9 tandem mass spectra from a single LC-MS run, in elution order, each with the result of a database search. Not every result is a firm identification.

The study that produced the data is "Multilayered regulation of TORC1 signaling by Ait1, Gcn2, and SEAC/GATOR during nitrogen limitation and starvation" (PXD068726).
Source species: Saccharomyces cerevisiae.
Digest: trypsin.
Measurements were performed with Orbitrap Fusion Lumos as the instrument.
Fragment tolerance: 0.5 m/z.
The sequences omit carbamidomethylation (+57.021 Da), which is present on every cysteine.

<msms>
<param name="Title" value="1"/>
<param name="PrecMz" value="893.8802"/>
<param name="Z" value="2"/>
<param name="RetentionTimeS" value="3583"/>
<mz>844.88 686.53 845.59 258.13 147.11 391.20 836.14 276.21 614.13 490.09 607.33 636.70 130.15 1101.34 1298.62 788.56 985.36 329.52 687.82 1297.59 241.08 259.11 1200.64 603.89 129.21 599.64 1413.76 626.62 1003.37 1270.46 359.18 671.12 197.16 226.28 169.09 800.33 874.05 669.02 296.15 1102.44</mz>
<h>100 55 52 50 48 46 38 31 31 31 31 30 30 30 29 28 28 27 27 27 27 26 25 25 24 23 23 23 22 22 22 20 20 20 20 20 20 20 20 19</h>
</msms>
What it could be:
* SRDS(+79.97)ESTEEPVVDEK, 0.45
* SRDSES(+79.97)TEEPVVDEK, 0.30
* SRDSEST(+79.97)EEPVVDEK, 0.15
* S(+79.97)RDSESTEEPVVDEK, 0.10
Same sequence; the site is what is uncertain.
Ion assignments, taking the likeliest candidate: y_1-18 at 129.21, y_1-17 at 130.15, y_1 at 147.11, b_2-18 at 226.28, y_2-18 at 258.13, y_2 at 276.21, b_3 at 359.18, y_3 at 391.20, y_4 at 490.09, y_6 at 686.53, parent-98^2 at 844.88, b_9-98 at 1003.37, b_9 at 1101.34, b_9 13C at 1102.44, b_11 at 1297.59, b_12-98 at 1298.62, b_13-98 at 1413.76

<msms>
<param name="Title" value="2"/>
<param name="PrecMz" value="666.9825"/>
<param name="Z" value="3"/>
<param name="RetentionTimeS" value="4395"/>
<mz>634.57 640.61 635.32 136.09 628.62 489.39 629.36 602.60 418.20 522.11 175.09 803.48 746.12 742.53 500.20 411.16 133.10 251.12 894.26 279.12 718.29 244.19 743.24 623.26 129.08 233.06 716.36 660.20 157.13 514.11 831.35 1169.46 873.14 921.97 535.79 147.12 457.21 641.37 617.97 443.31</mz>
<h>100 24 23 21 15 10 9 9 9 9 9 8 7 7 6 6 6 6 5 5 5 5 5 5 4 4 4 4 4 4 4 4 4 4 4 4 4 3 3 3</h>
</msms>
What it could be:
* RANS(+79.97)FRNIELNADNER, 0.90
Ion assignments: a_1 at 129.08, y_1-18 at 157.13, y_1 at 175.09, b_4-98 at 411.16, y_3 at 418.20, b_13-18^3 at 522.11, b_9-98^2 at 535.79, parent-98^3 at 634.57, y_6 at 718.29, b_13-98^2 at 742.53, y_12^2 at 746.12, y_7 at 831.35, y_15-98^2 at 873.14, y_15^2 at 921.97

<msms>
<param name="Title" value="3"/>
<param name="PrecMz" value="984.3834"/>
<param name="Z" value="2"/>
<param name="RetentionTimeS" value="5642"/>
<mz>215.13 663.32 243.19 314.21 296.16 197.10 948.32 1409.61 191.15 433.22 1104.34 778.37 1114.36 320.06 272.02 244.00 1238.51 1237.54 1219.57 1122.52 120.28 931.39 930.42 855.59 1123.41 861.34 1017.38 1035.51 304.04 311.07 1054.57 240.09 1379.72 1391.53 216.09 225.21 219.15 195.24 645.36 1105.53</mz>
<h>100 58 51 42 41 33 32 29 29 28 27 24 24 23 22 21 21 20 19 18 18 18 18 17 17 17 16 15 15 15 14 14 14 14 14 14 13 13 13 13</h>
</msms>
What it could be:
* EIAFGDDSSST(+79.97)DTEERE, 0.45
* EIAFGDDSSS(+79.97)TDTEERE, 0.35
* EIAFGDDSS(+79.97)STDTEERE, 0.15
Same sequence; the site is what is uncertain.
Ion assignments, taking the likeliest candidate: imm(F) at 120.28, a_2 at 215.13, b_2-18 at 225.21, b_2 at 243.19, b_3-18 at 296.16, b_3 at 314.21, y_3 at 433.22, y_5-18 at 645.36, y_5 at 663.32, y_6 at 778.37, y_7-98 at 861.34, y_8-98 at 948.32, y_9-98 at 1035.51, y_10-98 at 1122.52, y_11-98 at 1237.54, y_13-98 at 1409.61

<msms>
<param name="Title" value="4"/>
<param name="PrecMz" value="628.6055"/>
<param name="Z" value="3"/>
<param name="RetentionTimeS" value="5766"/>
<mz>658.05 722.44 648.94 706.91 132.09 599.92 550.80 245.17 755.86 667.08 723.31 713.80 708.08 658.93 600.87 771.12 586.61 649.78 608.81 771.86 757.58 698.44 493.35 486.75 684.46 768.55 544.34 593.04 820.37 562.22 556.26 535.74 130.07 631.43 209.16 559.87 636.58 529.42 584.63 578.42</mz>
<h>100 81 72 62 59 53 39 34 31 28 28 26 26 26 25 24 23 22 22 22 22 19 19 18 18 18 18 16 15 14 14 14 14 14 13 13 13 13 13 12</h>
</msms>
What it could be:
* AHRQS(+79.97)S(+79.97)HFGQVDEII, 0.99
Ion assignments: y_1 at 132.09, b_2 at 209.16, y_2 at 245.17, b_4 at 493.35, y_9^2 at 529.42, b_9-98^2 at 535.74, b_8^2 at 556.26, b_5-98 at 562.22, b_9^2 at 584.63, b_10-98^2 at 599.92, b_10^2 at 648.94, b_11^2 or y_6-18 at 698.44, b_12-98^2 at 706.91, b_12^2 at 755.86, b_13^2 at 820.37

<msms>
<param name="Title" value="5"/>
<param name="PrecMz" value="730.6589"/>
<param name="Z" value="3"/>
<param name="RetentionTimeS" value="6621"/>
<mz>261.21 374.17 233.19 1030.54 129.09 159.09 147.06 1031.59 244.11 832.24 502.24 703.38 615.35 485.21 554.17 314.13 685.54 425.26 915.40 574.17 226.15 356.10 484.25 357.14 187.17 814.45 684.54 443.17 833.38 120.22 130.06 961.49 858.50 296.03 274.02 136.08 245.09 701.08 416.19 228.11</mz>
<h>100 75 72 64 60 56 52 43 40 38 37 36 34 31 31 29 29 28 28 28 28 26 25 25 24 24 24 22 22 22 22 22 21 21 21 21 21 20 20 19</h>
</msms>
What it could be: no reliable match

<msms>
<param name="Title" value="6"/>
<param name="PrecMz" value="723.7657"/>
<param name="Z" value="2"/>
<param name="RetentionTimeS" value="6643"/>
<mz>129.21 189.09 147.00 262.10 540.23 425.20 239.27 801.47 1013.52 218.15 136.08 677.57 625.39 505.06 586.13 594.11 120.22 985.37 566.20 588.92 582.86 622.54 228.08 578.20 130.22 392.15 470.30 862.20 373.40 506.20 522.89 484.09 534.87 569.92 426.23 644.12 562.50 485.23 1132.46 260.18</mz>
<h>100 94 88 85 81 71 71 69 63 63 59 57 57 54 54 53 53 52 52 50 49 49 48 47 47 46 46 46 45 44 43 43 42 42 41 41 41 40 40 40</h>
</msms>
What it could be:
* DTFS(+79.97)DNFDYDK, 0.65
* DT(+79.97)FSDNFDYDK, 0.30
Same sequence; the site is what is uncertain.
Ion assignments, taking the likeliest candidate: imm(F) at 120.22, imm(Y) at 136.08, y_1 at 147.00, a_2 at 189.09, y_2 at 262.10, y_3 at 425.20, y_4 at 540.23, y_6 at 801.47, y_8-98 at 985.37, y_9-98 at 1132.46

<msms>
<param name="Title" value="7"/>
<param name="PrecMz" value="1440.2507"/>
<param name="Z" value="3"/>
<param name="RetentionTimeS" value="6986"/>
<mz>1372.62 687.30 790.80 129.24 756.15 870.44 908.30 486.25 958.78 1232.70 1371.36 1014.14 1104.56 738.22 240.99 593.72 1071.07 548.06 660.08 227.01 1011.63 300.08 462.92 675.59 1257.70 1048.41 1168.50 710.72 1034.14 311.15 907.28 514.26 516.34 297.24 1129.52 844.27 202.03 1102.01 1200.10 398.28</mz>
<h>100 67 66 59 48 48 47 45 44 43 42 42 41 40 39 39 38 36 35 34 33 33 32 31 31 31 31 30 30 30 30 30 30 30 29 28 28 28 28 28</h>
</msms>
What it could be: unknown

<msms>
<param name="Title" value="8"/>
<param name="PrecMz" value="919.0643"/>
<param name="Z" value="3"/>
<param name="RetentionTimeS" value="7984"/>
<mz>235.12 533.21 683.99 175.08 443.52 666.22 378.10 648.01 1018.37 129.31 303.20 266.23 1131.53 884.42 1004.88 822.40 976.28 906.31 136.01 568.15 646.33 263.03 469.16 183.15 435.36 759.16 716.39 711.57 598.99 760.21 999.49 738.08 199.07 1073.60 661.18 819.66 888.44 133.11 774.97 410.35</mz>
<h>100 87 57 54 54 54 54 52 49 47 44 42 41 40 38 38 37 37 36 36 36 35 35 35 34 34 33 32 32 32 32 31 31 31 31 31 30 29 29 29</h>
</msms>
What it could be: unassigned

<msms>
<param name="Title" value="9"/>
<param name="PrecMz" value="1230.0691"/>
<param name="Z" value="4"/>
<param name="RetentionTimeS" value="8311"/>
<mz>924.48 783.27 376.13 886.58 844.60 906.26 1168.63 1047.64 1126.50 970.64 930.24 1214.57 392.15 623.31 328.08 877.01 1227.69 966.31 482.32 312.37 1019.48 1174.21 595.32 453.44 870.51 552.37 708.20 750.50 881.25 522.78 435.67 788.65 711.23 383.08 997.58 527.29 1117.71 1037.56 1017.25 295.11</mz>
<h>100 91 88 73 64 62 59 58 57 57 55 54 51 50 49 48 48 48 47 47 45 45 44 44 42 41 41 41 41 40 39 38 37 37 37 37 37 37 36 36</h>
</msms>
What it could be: no reliable match